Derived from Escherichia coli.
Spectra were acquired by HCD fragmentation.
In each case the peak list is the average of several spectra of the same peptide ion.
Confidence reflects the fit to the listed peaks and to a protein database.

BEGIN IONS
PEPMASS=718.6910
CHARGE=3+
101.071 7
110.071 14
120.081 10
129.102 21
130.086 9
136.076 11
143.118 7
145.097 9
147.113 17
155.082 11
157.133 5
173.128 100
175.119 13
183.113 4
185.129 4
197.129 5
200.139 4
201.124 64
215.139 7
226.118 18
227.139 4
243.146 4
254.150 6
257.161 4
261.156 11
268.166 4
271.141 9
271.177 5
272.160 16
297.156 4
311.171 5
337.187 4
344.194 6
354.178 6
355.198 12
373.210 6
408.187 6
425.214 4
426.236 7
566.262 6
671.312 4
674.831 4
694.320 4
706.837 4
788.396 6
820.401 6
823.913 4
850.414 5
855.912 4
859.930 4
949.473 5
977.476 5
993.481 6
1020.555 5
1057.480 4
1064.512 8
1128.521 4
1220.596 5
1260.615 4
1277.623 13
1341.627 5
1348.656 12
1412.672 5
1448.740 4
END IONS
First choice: SLATAAGAVAGGVAGQGVQSAM[Oxidation]NK and a sodium ion in place of a proton (+21.982 Da), position not fixed by the fragments (prob. 90%)
From protein: Outer membrane lipoprotein SlyB (slyB, P0A905)
Residues: 85-108
Taxon: Escherichia coli
Peak labels:
- a2, 173.128
- b2, 201.124
- b3, 272.160
- y14-CH4SO, 1277.623
- y15-CH4SO, 1348.656
- b4-H2O, 355.198
- int. AAGA, 271.141
- y11-CH4SO, 1064.512
- b5-H2O, 426.236
- Imm-Q, 101.071
- y18-CH4SO++, 788.396
- b4, 373.210
- b3-H2O, 254.150
- y10-CH4SO, 993.481
- y18++, 820.401
- y7++, 408.187
- int. LA-CO, 157.133
- y14, 1341.627
- y13-CH4SO, 1220.596
- y22++, 977.476
- y15, 1412.672
- y14++, 671.312
- y19-CH4SO++, 823.913
- y19++, 855.912
- y11, 1128.521
- y15-CH4SO++, 674.831
- int. LA, 185.129
- y15++, 706.837
- y10, 1057.480
- b2-H2O, 183.113